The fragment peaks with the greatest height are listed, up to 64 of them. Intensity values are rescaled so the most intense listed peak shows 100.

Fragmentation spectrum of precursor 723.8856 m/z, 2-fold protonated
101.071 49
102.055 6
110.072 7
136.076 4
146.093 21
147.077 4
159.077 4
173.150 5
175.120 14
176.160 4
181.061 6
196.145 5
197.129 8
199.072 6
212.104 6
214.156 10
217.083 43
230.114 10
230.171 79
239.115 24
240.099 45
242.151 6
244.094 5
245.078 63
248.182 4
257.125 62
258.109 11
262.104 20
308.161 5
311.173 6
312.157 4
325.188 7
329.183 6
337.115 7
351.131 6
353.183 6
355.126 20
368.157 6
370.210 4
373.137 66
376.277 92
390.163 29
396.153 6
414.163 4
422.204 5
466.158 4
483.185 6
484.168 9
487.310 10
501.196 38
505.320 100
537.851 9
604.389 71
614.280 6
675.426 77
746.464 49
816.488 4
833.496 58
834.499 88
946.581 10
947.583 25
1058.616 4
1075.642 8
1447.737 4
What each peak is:
101.071	imm. Q
102.055	imm. E
159.077	SA internal
212.104	SAA-H2O internal
214.156	QI-CO internal
217.083	a2
230.114	SAA internal
230.171	tag ion
240.099	EQ-H2O internal
242.151	QI internal
245.078	b2
257.125	QQ internal
258.109	EQ internal
311.173	QIS-H2O internal
329.183	QIS internal
355.126	b3-H2O
370.210	QQI internal
373.137	b3
376.277	y1
483.185	b4-H2O
484.168	b4-NH3
487.310	y2-H2O
501.196	b4
505.320	y2
604.389	y3
614.280	b5
675.426	y4
746.464	y5
833.496	y6
946.581	y7
Proposed peptide: DEQQISAAVEK(+229.16) (confidence 99%)
Molecular formula: C58[13C]4H104N15[15N]O23; Calculated mass: 1445.7565 Da; Precursor error: +0.1 ppm; Explained intensity: 74%; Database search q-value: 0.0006; Protein match: Hydroxysteroid dehydrogenase-like protein 2 (HSDL2, Q6YN16); Position in protein: 77-87; Taxon: Homo sapiens; Measured neutral mass: 1445.757 Da

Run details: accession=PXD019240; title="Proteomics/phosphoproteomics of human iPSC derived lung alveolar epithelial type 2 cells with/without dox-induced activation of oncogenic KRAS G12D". Sample source (organism): Homo sapiens. Recorded for this sample: strain: iPSC line with NKX2-1 GFP and SFTPC tdTomato reporters; material: iPSC-derived alveolar epithelial type 2 cells; genotype: doxycycline-inducible KRAS G12D in AAVS1; extract: whole proteome; tmt mix: doxycycline vs vehicle. Peptides were produced with trypsin as the protease. Measurements were performed with Q Exactive HF-X as the instrument. Charge deconvolution was applied to those fragments whose charge was readable.